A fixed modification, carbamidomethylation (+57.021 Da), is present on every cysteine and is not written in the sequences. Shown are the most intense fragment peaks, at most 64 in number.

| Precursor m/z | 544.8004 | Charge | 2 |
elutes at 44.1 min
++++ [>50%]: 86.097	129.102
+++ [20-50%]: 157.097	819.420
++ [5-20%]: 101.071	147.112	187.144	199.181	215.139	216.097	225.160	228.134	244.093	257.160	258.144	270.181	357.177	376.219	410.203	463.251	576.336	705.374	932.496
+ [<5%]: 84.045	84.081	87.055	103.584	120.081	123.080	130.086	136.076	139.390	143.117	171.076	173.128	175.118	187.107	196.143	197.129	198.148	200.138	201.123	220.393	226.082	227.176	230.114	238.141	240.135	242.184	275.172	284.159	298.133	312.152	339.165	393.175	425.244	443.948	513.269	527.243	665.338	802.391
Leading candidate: [+43.0058]-LINELSTQK (90%)
PTMs: carbamylation on the N-terminus | Calculated monoisotopic mass: 1087.5873 Da | Mass error: -1.0 ppm | Share of listed intensity explained: 81% | Cleavages seen: 8 of 8 | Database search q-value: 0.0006 | From protein: Myosin-4 (Myh4, Q5SX39) | Organism: Mus musculus | Observed mass: 1087.586 Da | Residues the ladder does not order: none
Peak assignments: 84.05 [E-18 immonium]; 84.08 [K-17 immonium]; 86.10 [L/I immonium]; 87.06 [N immonium]; 101.07 [Q immonium]; 129.10 [a1]; 130.09 [y1-17]; 147.11 [y1]; 157.10 [b1]; 173.13 [internal LS-28]; 200.14 [internal IN-28]; 201.12 [internal LS]; 216.10 [internal NE-28]; 226.08 [internal NE-18]; 228.13 [internal IN]; 230.11 [internal TQ]; 242.18 [a2]; 244.09 [internal NE]; 257.16 [y2-18]; 258.14 [y2-17]; 270.18 [b2]; 275.17 [y2]; 339.17 [internal INE-18]; 357.18 [internal INE]; 376.22 [y3]; 463.25 [y4]; 513.27 [b4]; 576.34 [y5]; 705.37 [y6]; 802.39 [y7-17]; 819.42 [y7]; 932.50 [y8]

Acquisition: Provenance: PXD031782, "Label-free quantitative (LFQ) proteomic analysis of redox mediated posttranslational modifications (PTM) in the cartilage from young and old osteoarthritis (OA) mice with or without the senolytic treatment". Sample source (organism): Mus musculus. Cartilage digested with hyaluronidase and collagenase, sequential 1 M NaCl then guanidine HCl extraction, SDS-PAGE and trypsin digestion; label-free LC-MS/MS on Q Exactive HF with open search for oxidative PTMs. Proteins were proteolysed with trypsin. Acquired on Q Exactive HF.